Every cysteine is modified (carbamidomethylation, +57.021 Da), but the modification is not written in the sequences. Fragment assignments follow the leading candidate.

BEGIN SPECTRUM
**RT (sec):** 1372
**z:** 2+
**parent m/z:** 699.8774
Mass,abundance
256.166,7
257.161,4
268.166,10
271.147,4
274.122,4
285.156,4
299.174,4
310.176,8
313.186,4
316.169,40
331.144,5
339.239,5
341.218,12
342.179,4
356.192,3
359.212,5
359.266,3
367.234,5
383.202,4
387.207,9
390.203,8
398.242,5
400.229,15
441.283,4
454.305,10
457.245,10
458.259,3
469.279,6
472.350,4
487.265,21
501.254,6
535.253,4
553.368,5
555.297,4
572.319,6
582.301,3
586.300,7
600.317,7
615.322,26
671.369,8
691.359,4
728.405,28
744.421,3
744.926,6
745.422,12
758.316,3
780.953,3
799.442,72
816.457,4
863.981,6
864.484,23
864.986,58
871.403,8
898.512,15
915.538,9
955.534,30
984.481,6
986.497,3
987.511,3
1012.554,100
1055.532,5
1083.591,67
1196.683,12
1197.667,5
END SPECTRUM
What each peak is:
400.23	y3 +PQR
487.27	y4 +S
615.32	y5 +Q
728.41	y6 +L
799.44	y7 +A
898.51	y8 +V
955.53	y9 +G
1012.55	y10 +G
1083.59	y11 +A
1196.68	y12 +L
316.17	b3 +MAL
387.21	b4 +A
501.25	b6 +GG
600.32	b7 +V
383.20	y3-17
582.30	b7-18
359.21	a4
572.32	a7
256.17	internal ALA
285.16	internal AGGV
299.17	internal LAGG
313.19	internal ALQ
341.22	internal GVAL
Leading candidate: MALAGGVALQSPQR
Est. probability: 0.50
Also possible: MALAGGVAIQSPQR (0.50)

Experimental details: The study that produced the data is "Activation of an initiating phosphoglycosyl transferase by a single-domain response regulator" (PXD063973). Source species: Myxococcus xanthus DK 1622. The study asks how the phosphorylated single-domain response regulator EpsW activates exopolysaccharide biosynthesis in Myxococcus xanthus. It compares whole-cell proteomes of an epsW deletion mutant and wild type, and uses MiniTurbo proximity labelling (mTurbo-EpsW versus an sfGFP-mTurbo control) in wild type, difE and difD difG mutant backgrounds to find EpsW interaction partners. Sample conditions: strain: DK1622 background; material: cells. Peptides were produced with trypsin as the protease. These are HCD spectra acquired on Orbitrap Exploris 480.